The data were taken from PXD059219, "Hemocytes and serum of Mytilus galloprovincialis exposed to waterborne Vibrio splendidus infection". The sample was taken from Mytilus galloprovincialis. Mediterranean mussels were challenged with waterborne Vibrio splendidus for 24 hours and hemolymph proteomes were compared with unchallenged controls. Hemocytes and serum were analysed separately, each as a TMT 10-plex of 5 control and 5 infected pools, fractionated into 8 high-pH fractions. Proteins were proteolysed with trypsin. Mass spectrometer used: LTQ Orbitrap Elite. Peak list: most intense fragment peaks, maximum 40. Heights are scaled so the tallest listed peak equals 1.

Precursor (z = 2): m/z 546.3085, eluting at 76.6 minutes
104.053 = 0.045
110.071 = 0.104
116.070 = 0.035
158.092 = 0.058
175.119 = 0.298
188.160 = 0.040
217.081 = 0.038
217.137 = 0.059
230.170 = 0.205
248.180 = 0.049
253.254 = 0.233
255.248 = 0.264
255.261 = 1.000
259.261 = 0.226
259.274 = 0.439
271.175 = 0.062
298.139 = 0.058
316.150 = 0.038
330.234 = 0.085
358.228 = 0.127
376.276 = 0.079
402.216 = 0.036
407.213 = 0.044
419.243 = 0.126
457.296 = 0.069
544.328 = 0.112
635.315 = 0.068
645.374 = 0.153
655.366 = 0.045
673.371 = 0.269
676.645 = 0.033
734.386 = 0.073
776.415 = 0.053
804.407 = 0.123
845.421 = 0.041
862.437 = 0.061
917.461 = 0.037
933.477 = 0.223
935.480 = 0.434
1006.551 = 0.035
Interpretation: (tmt)-QVSEMLR, firm
Calculated monoisotopic mass: 1090.6008 Da
Bonds covered: 6 of 6
Protein's organism: Mytilus galloprovincialis
Peak annotations:
104.053 = 0.045 Imm-M
110.071 = 0.104 unknown
116.070 = 0.035 unknown
158.092 = 0.058 y1-NH3+
175.119 = 0.298 y1+
188.160 = 0.040 unknown
217.081 = 0.038 unknown
217.137 = 0.059 unknown
230.170 = 0.205 cleaved tag
248.180 = 0.049 unknown
253.254 = 0.233 unknown
255.248 = 0.264 unknown
255.261 = 1.000 unknown
259.261 = 0.226 unknown
259.274 = 0.439 unknown
271.175 = 0.062 y2-NH3+
298.139 = 0.058 internal-VSE-H2O
316.150 = 0.038 internal-VSE
330.234 = 0.085 a1+
358.228 = 0.127 b1+
376.276 = 0.079 unknown
402.216 = 0.036 y3-NH3+
407.213 = 0.044 unknown
419.243 = 0.126 y3+
457.296 = 0.069 b2+
544.328 = 0.112 b3+
635.315 = 0.068 y5+
645.374 = 0.153 a4+
655.366 = 0.045 b4-H2O+
673.371 = 0.269 b4+
676.645 = 0.033 unknown
734.386 = 0.073 y6+
776.415 = 0.053 a5+
804.407 = 0.123 b5+
845.421 = 0.041 unknown
862.437 = 0.061 unknown
917.461 = 0.037 unknown
933.477 = 0.223 unknown
935.480 = 0.434 unknown
1006.551 = 0.035 unknown